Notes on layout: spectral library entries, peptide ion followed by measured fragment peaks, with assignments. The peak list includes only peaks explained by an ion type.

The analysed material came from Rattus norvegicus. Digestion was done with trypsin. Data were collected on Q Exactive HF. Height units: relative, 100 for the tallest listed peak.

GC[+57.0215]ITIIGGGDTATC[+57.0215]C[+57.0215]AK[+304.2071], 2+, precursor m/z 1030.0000
187.144 8 IT-CO internal
190.064 5 a2
197.128 5 IT-H2O internal
215.139 17 IT internal
218.059 50 b2
303.148 3 a3
305.214 4 whole tag
310.212 7 ITI-H2O internal
328.223 4 ITI internal
331.143 24 b3
357.159 6 C[+57.0215]IT-H2O internal
375.169 3 C[+57.0215]IT internal
404.196 3 a4
414.180 73 b4-H2O
432.191 36 b4
451.319 34 y1
517.280 9 a5
522.357 22 y2
527.264 32 b5-H2O
545.275 10 b5
640.349 3 b6-H2O
682.387 32 y3
842.417 41 y4
943.465 47 y5
1014.502 25 y6
1115.550 25 y7
1230.577 9 y8
1287.599 15 y9
1344.620 29 y10
1383.630 14 y11-H2O
1401.641 100 y11
1496.714 7 y12-H2O
1514.725 49 y12
1627.809 7 y13
1728.855 3 y14
Estimated probability: 99%